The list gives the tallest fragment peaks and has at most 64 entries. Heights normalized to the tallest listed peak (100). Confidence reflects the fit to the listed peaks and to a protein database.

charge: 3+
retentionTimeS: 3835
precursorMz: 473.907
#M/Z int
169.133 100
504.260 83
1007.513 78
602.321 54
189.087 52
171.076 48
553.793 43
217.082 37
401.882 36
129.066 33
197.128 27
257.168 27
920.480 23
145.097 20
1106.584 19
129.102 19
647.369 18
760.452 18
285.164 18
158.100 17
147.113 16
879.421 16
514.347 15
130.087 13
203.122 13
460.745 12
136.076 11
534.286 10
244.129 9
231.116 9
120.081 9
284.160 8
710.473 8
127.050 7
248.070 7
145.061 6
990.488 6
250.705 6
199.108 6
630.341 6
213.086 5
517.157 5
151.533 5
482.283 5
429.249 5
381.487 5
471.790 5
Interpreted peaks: internal-PV-CO 169.133 | y_8²⁺ 504.260 | y_8 1007.513 | y_10²⁺ 602.321 | a_2 189.087 | y_9²⁺ 553.793 | b_2 217.082 | y_10³⁺ 401.882 | internal-PV 197.128 | y_7 920.480 | y_9 1106.584 | y_1-H2O 129.102 | y_5 647.369 | y_6 760.452 | y_1 147.113 | y_1-NH3 130.087 | y_7²⁺ 460.745 | y_4 534.286 | internal-PVS 284.160 | internal-SC(+57.02) 248.070 | y_8-NH3 990.488 | y_5-NH3 630.341 | internal-DP 213.086
Rank 1: TDPVSC(+57.02)LIRAC(+57.02)K (very high)
Modifications: carbamidomethylation on C6 and carbamidomethylation on C11
Elemental formula: C58H102N18O19S2
Bond coverage: 8 of 11
Source protein: ubiquitinyl hydrolase 1 (LOC113492721, A0A7E5VD15)
Species: Trichoplusia ni
Precursor neutral mass: 1418.699 Da

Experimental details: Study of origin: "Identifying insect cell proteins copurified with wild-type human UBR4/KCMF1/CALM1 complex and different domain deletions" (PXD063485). Species: Trichoplusia ni. Cleavage enzyme: trypsin. Instrument used: Orbitrap Exploris 480. Fragmentation used: HCD.